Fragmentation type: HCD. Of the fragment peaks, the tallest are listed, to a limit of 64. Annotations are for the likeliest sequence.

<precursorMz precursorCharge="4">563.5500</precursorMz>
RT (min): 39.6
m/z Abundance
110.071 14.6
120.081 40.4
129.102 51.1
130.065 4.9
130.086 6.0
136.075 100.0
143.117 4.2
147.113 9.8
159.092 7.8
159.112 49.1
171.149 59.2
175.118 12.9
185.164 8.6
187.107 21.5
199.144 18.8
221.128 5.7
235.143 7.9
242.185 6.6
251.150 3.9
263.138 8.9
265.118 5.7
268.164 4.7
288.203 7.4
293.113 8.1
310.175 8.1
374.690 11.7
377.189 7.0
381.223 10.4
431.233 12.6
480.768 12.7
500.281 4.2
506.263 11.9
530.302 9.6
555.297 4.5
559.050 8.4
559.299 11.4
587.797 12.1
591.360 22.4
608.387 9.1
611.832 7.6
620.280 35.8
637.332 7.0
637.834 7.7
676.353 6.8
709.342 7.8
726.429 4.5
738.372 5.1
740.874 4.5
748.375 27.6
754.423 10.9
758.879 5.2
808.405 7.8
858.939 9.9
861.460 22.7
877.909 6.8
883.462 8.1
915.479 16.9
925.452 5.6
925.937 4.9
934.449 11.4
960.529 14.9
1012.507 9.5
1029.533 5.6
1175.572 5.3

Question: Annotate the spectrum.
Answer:
y(1) +R: 175.12
y(5): 620.28
y(6) +K: 748.38
y(6)^2: 374.69
y(7) +L: 861.46
y(7)^2: 431.23
y(8) +V: 960.53
y(8)^2: 480.77
y(9)^2 +V: 530.30
y(10)^2 +Y: 611.83
y(11)^2 +E: 676.35
y(12)^2 +E: 740.87
b(5): 608.39
b(8) +YEE: 1029.53
b(3)-NH3: 381.22
b(5)-NH3: 591.36
b(6)-NH3: 754.42
b(7)-NH3: 883.46
b(8)-NH3: 1012.51
b(8)-H2O^2: 506.26
b(9)-NH3: 1175.57
b(9)-H2O^2: 587.80
b(10)-H2O^2: 637.33
precursor-H2O^4: 559.05
precursor-NH3^4: 559.30
int. VV-CO: 171.15
int. VV: 199.14
int. YV-CO: 235.14
int. LK: 242.19
int. YV: 263.14
int. YE-CO: 265.12
int. YE: 293.11
imm(Y): 136.08
b(10)-H2O^2 M+1: 637.83

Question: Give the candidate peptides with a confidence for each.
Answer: QLRPLYEEYVVLKNEMAR
Reliability: good